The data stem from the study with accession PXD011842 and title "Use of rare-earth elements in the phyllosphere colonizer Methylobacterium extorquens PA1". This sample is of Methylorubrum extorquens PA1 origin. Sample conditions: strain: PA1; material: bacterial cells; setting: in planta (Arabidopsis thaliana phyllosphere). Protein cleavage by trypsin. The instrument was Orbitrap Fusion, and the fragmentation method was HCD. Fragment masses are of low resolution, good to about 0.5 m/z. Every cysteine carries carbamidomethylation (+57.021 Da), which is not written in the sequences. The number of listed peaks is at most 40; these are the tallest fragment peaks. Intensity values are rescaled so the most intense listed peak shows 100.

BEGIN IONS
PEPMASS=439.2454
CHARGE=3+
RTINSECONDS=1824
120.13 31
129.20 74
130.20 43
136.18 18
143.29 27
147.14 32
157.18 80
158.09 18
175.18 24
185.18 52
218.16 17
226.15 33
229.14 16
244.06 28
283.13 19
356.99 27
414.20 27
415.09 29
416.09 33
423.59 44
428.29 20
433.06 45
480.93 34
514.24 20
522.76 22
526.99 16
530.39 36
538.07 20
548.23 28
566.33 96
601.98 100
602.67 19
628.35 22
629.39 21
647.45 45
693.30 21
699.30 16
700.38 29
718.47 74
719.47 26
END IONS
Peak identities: 147.14 is y1 | 218.16 is y2 | 433.06 is y4 | 548.23 is y5 | 647.45 is y6 | 718.47 is y7 | 423.59 is y8(2+) | 283.13 is y8(3+) | 538.07 is y10(2+) | 566.33 is y11(2+) | 601.98 is y12(2+) | 185.18 is b2 | 129.20 is y1-18 | 157.18 is a2 | 719.47 is y7 isotope
Candidate sequences: {"IAGLDKAVDQSAK": "99%"}
Modifications: none
Formula: C56H98N16O20
Mass error: +0.0 ppm
Explained intensity: 54%
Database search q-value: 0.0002
Observed mass: 1314.714 Da